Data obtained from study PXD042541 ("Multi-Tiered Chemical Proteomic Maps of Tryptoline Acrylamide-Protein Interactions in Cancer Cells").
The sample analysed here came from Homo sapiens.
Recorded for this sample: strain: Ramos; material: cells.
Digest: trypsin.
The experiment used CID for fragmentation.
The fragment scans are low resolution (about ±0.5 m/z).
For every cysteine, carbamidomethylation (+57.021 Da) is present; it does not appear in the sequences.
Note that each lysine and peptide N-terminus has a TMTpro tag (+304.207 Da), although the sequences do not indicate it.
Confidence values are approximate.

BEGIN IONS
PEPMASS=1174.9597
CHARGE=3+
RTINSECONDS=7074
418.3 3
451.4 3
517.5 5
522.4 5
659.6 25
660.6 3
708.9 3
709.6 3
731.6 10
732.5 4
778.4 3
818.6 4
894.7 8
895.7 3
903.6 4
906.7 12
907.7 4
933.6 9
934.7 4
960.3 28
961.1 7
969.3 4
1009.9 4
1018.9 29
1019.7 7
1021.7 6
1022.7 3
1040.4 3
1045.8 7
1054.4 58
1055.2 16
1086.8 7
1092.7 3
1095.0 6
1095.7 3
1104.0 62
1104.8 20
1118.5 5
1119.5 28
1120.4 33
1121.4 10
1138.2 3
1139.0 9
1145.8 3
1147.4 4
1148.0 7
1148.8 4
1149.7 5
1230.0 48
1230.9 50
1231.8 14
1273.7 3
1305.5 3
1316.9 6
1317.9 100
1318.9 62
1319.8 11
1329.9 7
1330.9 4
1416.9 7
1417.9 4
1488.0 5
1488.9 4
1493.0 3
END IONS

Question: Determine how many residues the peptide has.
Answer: 30 residues long.

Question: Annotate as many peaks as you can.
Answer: y1 451.4, y2 522.4, y6 906.7, y7 1021.7, y8 1092.7, y9 1149.7, y11 1317.9, y11++ 659.6, y12 1416.9, y13 1488.0, b1 418.3, b2 517.5, b4 731.6, b5 818.6, b6 933.6, b10 1329.9, b15++ 903.6, b16++ 969.3, b17++ 1018.9, b18++ 1054.4, b19++ 1104.0, b16-H2O++ 960.3, b4 13C 732.5, y6 13C 907.7, b6 13C 934.7, y7 13C 1022.7, y11 13C 1318.9, b10 13C 1330.9, y12 13C 1417.9, y13 13C 1488.9

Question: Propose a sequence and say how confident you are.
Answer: IVTISDPNNAGCSATMVAVPAGADPSTVAK
Confidence: confident, 99%

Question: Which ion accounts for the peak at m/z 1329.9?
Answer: What appears at m/z 1329.9 is b10, namely the first 10 residues (IVTISDPNNA), charge 1+.